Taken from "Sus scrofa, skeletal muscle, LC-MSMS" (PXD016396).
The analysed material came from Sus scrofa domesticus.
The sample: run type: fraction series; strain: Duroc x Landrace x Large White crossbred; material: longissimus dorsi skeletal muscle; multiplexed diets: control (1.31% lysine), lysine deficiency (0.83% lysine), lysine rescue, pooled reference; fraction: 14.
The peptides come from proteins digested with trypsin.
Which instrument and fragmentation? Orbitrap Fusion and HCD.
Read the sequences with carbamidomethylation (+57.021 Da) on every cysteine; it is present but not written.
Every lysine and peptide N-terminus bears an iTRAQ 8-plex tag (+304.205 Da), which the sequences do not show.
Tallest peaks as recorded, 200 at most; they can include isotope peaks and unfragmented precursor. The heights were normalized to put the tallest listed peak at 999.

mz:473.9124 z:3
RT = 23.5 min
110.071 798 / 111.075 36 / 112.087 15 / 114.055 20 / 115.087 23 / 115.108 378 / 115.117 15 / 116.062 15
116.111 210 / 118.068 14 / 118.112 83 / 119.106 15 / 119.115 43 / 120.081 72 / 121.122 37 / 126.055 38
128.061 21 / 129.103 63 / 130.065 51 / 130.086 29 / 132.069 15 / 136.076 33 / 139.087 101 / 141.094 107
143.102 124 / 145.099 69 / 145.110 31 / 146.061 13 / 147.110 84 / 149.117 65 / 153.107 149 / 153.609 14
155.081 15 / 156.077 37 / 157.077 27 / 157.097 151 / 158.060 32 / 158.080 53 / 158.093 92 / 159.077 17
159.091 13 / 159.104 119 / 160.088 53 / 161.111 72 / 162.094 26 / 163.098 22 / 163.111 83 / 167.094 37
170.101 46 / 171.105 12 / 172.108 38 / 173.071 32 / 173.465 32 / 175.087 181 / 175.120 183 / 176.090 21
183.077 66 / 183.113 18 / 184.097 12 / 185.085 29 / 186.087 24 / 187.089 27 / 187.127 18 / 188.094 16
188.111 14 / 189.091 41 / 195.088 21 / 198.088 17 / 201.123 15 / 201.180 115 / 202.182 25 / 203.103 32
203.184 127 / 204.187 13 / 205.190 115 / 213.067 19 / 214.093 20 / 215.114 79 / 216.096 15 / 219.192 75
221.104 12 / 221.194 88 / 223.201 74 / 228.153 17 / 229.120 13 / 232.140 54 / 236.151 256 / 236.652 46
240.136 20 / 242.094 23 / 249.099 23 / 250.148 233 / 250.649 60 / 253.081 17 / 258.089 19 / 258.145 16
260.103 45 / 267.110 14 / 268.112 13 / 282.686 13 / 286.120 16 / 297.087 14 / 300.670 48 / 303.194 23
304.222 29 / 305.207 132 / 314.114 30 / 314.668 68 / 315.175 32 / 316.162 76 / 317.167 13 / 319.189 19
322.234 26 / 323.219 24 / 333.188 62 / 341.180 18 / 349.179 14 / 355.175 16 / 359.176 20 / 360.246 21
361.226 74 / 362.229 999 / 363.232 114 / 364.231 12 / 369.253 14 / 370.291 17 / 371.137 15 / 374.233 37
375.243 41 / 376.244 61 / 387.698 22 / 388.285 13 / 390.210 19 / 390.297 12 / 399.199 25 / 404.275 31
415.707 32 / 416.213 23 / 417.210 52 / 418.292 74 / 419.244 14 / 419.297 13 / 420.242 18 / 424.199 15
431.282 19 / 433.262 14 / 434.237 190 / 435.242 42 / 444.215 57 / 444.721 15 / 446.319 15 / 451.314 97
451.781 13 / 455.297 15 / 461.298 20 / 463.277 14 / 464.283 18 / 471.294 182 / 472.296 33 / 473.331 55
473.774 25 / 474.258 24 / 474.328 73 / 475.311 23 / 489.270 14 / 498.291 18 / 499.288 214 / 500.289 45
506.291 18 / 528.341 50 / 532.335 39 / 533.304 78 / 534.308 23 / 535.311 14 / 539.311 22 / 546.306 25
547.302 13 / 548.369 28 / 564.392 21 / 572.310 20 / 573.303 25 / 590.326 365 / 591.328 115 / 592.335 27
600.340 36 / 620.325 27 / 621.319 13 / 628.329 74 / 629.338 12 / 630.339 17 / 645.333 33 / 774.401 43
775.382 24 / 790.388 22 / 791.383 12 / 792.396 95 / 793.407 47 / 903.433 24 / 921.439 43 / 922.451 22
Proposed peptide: GHEW(ox)GVTTGR - highly likely
Elemental formula: C54[13C]7H94N19[15N]O19
Calculated mass: 1418.7209 Da
Precursor error: -3.9 ppm
Bonds covered: 9 of 9
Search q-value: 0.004
Interpreted peaks: 175.120 y1 +R; 232.140 y2 +G; 333.188 y3 +T; 167.094 y3^2+; 434.237 y4 +T; 533.304 y5 +V; 590.326 y6 +G; 792.396 y7 +W(ox); 921.439 y8 +E; 362.229 b1 +G; 499.288 b2 +H; 250.148 b2^2+; 628.329 b3 +E; 314.668 b3^2+; 415.707 b4^2+ +W(ox); 444.215 b5^2+ +G; 158.093 y1-17; 215.114 y2-17; 315.175 y3-18; 316.162 y3-17; 417.210 y4-17; 258.145 y5-18^2+; 572.310 y6-18; 573.303 y6-17; 774.401 y7-18; 775.382 y7-17; 387.698 y7-18^2+; 903.433 y8-18; 471.294 a2; 600.340 a3; 129.103 GV-28 internal; 157.097 GV internal; 159.077 TG internal; 183.113 VT-18 internal; 201.123 VT internal; 203.103 TT internal; 249.099 HE-18 internal; 260.103 W(ox)G internal; 267.110 HE internal; 110.071 H immonium; 112.087 R-17 immonium; 159.091 W immonium; 115.108 reporter ion; 115.117 reporter ion; 116.111 reporter ion; 118.112 reporter ion; 119.106 reporter ion; 119.115 reporter ion; 121.122 reporter ion; 111.075 H immonium isotope; 250.649 b2^2+ isotope; 317.167 y3-17 isotope; 363.232 b1 isotope; 416.213 b4^2+ isotope; 435.242 y4 isotope; 444.721 b5^2+ isotope; 472.296 a2 isotope; 500.289 b2 isotope; 534.308 y5 isotope; 535.311 y5 2nd isotope; 591.328 y6 isotope; 592.335 y6 2nd isotope; 629.338 b3 isotope